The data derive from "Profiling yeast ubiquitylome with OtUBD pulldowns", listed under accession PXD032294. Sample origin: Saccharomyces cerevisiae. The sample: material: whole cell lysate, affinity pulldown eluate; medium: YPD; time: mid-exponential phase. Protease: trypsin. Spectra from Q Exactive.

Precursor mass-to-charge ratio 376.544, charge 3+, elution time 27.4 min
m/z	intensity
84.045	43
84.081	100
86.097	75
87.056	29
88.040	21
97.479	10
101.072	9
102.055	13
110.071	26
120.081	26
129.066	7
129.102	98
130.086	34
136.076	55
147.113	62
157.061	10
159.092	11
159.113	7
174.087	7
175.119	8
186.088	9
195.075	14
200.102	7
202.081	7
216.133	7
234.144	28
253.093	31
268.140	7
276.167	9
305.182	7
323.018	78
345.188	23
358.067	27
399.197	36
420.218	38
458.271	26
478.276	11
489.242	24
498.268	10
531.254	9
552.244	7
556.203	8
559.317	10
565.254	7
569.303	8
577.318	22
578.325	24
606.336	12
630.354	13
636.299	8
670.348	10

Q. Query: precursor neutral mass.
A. Applying (m/z − 1.00728) × 3 yields 1126.610 Da.

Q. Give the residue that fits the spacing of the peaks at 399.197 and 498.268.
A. A gap of 99.071 fits valine (V), residue mass 99.068.

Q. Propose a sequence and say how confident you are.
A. SRTLTAVHDK - 0.99

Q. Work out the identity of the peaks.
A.
ion	m/z
immonium K-NH3	84.081
immonium L/I	86.097
immonium D	88.040
immonium H	110.071
y1-H2O	129.102
y1-NH3	130.086
y1	147.113
y3++	200.102
b3	345.188
y3	399.197
b4	458.271
y4	498.268
b5	559.317
y5	569.303
b6	630.354
y6	670.348